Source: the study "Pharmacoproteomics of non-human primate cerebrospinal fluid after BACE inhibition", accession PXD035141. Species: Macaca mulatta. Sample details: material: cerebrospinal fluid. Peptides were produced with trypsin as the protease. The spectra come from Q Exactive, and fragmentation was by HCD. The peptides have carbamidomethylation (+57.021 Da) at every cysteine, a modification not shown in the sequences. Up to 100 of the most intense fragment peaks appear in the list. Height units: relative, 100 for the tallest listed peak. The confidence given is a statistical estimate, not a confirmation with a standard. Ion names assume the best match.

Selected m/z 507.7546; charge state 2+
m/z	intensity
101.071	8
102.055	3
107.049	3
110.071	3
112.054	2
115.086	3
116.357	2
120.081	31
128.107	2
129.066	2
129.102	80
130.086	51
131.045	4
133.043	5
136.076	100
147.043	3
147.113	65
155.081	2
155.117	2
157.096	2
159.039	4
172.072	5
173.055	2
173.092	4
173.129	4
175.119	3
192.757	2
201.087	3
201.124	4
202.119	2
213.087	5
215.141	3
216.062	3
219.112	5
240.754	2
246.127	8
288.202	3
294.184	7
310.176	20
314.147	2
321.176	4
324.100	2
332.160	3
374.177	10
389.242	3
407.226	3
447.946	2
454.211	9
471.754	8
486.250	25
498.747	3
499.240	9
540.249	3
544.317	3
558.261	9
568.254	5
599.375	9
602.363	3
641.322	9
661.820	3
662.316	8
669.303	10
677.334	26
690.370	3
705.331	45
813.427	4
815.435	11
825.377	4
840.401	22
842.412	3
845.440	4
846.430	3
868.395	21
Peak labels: 147.11 y1 | 310.18 y2 | 131.05 b1 | 374.18 b3 | 558.26 b5 | 705.33 b6 | 868.40 b7 | 129.10 y1-H2O | 130.09 y1-NH3 | 540.25 b5-H2O | 677.33 a6 | 840.40 a7 | 498.75 parent-H2O++ | 499.24 parent-NH3++ | 314.15 internal PSF-H2O | 332.16 internal PSF | 120.08 imm(F) | 136.08 imm(Y)
Candidate peptides:
  [+43.0058]-SSRPSFYK | 70%
  anything else | 30%
Observed mass: 1013.495 Da